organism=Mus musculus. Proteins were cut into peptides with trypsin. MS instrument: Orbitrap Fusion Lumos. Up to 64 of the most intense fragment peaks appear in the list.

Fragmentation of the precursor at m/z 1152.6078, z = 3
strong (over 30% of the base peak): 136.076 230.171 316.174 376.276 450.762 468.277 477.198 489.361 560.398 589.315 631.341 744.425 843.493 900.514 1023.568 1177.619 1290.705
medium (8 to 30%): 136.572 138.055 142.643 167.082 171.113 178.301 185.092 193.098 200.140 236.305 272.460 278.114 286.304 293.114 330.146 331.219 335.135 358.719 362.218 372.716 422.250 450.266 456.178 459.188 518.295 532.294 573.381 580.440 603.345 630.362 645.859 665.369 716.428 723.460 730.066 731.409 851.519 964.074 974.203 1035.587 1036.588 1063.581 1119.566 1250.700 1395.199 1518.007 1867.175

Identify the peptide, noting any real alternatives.
(+229.16)-THYIVGYNLPSYEYLYNLGDQYALK(+229.16) - confident, 99%

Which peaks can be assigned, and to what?
| m/z | ion |
|---|---|
| 136.076 | Imm-Y |
| 167.082 | int. PS-H2O |
| 171.113 | int. LG |
| 185.092 | int. PS |
| 230.171 | cleaved tag |
| 278.114 | int. YN |
| 293.114 | int. YE |
| 316.174 | b3^2 |
| 331.219 | b1 |
| 335.135 | int. GYN |
| 372.716 | b4^2 |
| 376.276 | y1 |
| 422.250 | b5^2 |
| 450.266 | b2-H2O |
| 450.762 | b6^2 |
| 456.178 | int. YEY |
| 468.277 | b2 |
| 477.198 | int. PSYE |
| 489.361 | y2 |
| 532.294 | b7^2 |
| 560.398 | y3 |
| 589.315 | b8^2 |
| 603.345 | a3 |
| 631.341 | b3 |
| 645.859 | b9^2 |
| 716.428 | a4 |
| 723.460 | y4 |
| 744.425 | b4 |
| 843.493 | b5 |
| 851.519 | y5 |
| 900.514 | b6 |
| 1023.568 | y7 |
| 1035.587 | a7 |
| 1063.581 | b7 |
| 1177.619 | b8 |
| 1250.700 | y9 |
| 1290.705 | b9 |

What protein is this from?
Dolichyl-diphosphooligosaccharide--protein glycosyltransferase subunit 1 (Rpn1, Q91YQ5), residues 329 to 353.

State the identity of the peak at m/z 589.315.
The ion b8^2 accounts for m/z 589.315: the first 8 residues (THYIVGYN), charge 2+.

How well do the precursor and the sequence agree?
The error is +4.7 ppm relative to the theoretical m/z of 1152.6024.